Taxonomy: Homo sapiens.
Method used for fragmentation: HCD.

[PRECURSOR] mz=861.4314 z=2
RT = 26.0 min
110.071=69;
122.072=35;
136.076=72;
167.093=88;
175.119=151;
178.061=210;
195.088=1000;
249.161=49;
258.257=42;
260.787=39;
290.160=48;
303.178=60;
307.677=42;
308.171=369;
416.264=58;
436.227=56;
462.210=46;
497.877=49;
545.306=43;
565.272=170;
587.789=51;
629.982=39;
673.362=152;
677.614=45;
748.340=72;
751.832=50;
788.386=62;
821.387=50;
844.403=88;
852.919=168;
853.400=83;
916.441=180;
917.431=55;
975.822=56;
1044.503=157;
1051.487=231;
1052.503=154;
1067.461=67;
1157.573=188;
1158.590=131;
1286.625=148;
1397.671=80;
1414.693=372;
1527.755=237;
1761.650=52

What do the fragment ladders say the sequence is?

Neutral mass 1720.848 Da (precursor m/z 861.4314, 2+).

In the y series, reading runs from the C-terminus and begins at water plus a proton (19.018):
y1 175.119: +156.101 = R
y2 303.178: +128.059 = Q
y3 416.264: +113.086 = L/I
y4 545.306: +129.042 = E
y5 673.362: +128.056 = Q
y6 788.386: +115.024 = D
y7 916.441: +128.055 = Q
y8 1044.503: +128.062 = Q
y9 1157.573: +113.070 = L/I
y10 1286.625: +129.052 = E
y11 1414.693: +128.068 = Q
MH+ - last y ion: 307.16 = a gap (residues unknown)

b-ion series, N-terminus onward, starting at 1.007 (a proton):
b2 195.088: +194.081 = a gap that may be G + H (this step gives no order)
b3 308.171: +113.083 = L/I
b4 436.227: +128.056 = Q
b5 565.272: +129.045 = E

Sequence with mass gaps: <194.081>LQELQQDQELQR. L stands for leucine or isoleucine, which have the same mass.

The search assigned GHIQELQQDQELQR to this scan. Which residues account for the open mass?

GH weighs 194.080, for the gap of 194.081.
The whole peptide comes to 1720.849 Da, against 1720.848 measured.

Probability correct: 99%
Fragment assignments: 110.071 imm(H); 167.093 a2+; 175.119 y1+; 195.088 b2+; 290.160 b3-H2O+; 303.178 y2+; 308.171 b3+; 416.264 y3+; 436.227 b4+; 545.306 y4+; 565.272 b5+; 673.362 y5+; 788.386 y6+; 852.919 precursor-NH3++; 916.441 y7+; 917.431 b8-NH3+; 1044.503 y8+; 1157.573 y9+; 1286.625 y10+; 1397.671 y11-NH3+; 1414.693 y11+; 1527.755 y12+